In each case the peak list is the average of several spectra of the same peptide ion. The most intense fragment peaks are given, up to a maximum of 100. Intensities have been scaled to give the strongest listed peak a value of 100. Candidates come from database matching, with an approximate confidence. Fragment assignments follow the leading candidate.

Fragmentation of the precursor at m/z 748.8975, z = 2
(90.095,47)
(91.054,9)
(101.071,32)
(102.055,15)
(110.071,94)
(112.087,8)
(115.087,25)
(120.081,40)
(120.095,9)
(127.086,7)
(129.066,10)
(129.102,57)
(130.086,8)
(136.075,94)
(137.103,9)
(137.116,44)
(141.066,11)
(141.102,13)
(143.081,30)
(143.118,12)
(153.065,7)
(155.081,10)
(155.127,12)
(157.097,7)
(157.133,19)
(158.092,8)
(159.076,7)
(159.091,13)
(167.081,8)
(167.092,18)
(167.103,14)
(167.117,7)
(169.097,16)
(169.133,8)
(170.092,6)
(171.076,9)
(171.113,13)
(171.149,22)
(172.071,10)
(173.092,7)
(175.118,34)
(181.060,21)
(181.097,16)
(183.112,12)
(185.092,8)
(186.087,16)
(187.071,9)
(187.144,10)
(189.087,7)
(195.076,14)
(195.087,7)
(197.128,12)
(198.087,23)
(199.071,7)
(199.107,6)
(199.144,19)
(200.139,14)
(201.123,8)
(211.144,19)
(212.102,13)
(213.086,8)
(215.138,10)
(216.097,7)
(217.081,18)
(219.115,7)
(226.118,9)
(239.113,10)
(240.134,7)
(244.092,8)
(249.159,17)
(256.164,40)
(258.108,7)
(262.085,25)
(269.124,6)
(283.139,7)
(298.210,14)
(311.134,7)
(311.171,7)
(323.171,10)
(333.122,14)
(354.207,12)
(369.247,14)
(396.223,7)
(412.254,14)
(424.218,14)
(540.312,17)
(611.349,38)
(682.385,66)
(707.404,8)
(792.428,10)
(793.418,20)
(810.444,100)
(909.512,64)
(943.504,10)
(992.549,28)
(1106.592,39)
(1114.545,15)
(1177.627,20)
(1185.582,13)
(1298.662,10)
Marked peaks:
  298.210 y2 +LR[+10.0083]
  412.254 y3 +N
  540.312 y4 +Q
  611.349 y5 +A
  682.385 y6 +A
  810.444 y7 +Q
  909.512 y8 +V
  143.081 b2 +AA
  256.164 b3 +L
  167.117 y1-H2O
  793.418 y7-NH3
  992.549 y9-CH4SO
  1106.592 y10-CH4SO
  1177.627 y11-CH4SO
  424.218 b5-NH3
  115.087 a2
  333.122 ANM[+15.9949] internal
  101.071 Imm-Q
Likeliest peptide: AALANM[+15.9949]VQAAQNLR[+10.0083]
Est. probability: 99%
Close rivals: none
Mods: oxidation on M6 and a heavy SILAC label on R14
Chemical formula: C55[13C]6H107N17[15N]4O20S
Matched intensity: 32%
Backbone bonds with an ion: 9 of 13
Source protein: 5-methyltetrahydropteroyltriglutamate--homocysteine methyltransferase (metE, P25665)
Location: 738-751

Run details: Sample species: Escherichia coli. Ion dissociation was performed by HCD.